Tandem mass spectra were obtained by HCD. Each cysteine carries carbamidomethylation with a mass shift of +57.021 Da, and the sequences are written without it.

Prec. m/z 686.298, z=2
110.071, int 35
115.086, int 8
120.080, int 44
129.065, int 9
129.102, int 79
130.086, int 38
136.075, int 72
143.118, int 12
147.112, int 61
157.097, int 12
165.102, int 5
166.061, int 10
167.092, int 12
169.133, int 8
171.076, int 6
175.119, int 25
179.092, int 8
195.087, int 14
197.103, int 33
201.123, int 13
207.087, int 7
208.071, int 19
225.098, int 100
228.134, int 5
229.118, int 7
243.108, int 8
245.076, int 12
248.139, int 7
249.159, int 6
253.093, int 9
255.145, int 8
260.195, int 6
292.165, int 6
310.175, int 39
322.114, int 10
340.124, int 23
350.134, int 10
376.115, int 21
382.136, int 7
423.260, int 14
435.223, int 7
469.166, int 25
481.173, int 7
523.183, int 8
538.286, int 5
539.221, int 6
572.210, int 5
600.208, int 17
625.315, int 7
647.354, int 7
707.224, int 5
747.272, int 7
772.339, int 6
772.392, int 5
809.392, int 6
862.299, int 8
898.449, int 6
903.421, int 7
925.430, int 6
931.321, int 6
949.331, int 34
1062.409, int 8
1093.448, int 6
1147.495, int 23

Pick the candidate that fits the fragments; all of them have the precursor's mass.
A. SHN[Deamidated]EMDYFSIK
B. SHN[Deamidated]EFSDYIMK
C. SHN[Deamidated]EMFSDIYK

Answer: C, SHN[Deamidated]EMFSDIYK. b and y ions matched in the spectrum: 9 for A, 6 for B and 15 for C.

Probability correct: 99%
Assigned peaks:
110.071: immonium H
120.080: immonium F
129.102: y1-H2O
130.086: y1-NH3
136.075: immonium Y
147.112: y1
197.103: a2
201.123: internal-DI-CO
207.087: b2-H2O
225.098: b2
229.118: internal-DI
245.076: internal-N[Deamidated]E
253.093: internal-HN[Deamidated]
292.165: y2-H2O
310.175: y2
322.114: b3-H2O
340.124: b3
350.134: internal-FSD
376.115: internal-N[Deamidated]EM
382.136: internal-HN[Deamidated]E
423.260: y3
469.166: b4
481.173: internal-MFSD
523.183: internal-N[Deamidated]EMF
538.286: y4
572.210: a5
600.208: b5
625.315: y5
747.272: b6
772.392: y6
903.421: y7
931.321: b8-H2O
949.331: b8
1062.409: b9
1147.495: y9